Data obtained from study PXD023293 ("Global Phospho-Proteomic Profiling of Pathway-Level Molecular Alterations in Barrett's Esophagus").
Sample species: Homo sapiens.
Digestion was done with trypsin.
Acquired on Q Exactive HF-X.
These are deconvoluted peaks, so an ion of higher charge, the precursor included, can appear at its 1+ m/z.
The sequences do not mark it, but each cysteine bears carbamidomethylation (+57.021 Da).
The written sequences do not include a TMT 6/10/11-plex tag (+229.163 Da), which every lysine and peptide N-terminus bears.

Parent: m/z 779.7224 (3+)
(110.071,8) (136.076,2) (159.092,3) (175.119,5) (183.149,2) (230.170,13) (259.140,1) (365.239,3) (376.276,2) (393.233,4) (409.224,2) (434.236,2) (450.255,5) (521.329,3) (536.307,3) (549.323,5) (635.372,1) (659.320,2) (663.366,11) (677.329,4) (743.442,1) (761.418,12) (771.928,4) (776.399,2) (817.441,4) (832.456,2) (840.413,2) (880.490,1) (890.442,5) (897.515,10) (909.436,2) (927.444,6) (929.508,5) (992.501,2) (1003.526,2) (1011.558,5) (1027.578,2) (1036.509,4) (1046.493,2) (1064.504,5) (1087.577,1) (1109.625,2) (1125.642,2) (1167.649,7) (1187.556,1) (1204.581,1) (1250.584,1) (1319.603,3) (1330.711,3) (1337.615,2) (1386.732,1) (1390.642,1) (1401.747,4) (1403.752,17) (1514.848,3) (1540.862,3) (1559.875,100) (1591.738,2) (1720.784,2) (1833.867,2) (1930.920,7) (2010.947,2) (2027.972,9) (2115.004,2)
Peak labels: 230.170 -> whole tag | 761.418 -> y4 | 110.071 -> H immonium | 927.444 -> b6 | 929.508 -> y6 | 1064.504 -> b7 | 1036.509 -> a7 | 1319.603 -> b9-18 | 536.307 -> y2 | 159.092 -> W immonium | 1337.615 -> b9 | 840.413 -> b5 | 1046.493 -> b7-18 | 832.456 -> y5 | 909.436 -> b6-18 | 376.276 -> y1 | 136.076 -> Y immonium | 1390.642 -> b10-18 | 1087.577 -> y8 | 1250.584 -> b8
Hits:
1. LSCSYSHWSAPAPQCK (very strong)
Elemental formula: C97[13C]8H159N25[15N]2O29S2
Calculated monoisotopic mass: 2336.1448 Da
Precursor mass error: +0.3 ppm
Backbone bonds with an ion: 10 of 15
Protein: C4b-binding protein alpha chain (C4BPA, P04003)
Protein positions: 466-481
Taxon: Homo sapiens
Observed mass: 2336.145 Da
Order not fixed by the main ion series: L1-Y5, P13-Q14